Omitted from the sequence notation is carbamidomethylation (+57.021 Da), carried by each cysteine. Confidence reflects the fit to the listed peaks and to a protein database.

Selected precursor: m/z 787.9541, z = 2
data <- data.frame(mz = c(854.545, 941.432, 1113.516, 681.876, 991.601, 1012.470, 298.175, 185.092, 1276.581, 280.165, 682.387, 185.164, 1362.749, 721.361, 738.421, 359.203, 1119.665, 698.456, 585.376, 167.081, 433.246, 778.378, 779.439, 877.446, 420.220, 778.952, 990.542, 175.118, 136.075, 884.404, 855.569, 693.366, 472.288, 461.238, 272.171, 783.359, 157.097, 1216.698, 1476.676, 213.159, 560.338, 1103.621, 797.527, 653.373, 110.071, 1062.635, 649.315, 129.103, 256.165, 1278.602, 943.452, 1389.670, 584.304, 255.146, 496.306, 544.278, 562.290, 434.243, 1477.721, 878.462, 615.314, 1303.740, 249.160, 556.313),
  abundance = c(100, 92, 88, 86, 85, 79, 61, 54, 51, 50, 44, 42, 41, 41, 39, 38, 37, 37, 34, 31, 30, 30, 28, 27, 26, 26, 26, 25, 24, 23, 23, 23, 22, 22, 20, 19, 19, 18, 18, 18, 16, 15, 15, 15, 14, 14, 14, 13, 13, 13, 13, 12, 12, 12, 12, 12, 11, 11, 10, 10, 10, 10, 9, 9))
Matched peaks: 175.118 y1 | 272.171 y2 | 359.203 y3 | 472.288 y4 | 585.376 y5 | 698.456 y6 | 797.527 y7 | 854.545 y8 | 991.601 y9 | 496.306 y9++ | 1062.635 y10 | 1119.665 y11 | 560.338 y11++ | 653.373 y13++ | 1362.749 y14 | 681.876 y14++ | 738.421 y15++ | 213.159 b2 | 584.304 b7 | 721.361 b8 | 778.378 b9 | 877.446 b10 | 990.542 b11 | 1103.621 b12 | 1216.698 b13 | 1303.740 b14 | 255.146 y2-NH3 | 185.164 a2 | 556.313 a7 | 693.366 a8 | 778.952 parent-H2O++ | 779.439 parent-NH3++ | 129.103 int GV-CO | 157.097 int GV | 167.081 int SP-H2O | 185.092 int SP | 280.165 int LSP-H2O | 298.175 int LSP | 110.071 immonium H
Putative peptide: VLGGEGAHGVIILSPR - near certain, 99%
Elemental formula: C70H119N21O20; Monoisotopic mass: 1573.8940 Da; Explained intensity: 64%; Cleavages seen: 14 of 15; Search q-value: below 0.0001; Residues the ladder does not order: G4-E5

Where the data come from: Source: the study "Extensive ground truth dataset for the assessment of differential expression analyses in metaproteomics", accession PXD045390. Protease used: trypsin. The fragmentation method was HCD, and the measurements were made on Orbitrap Exploris 480.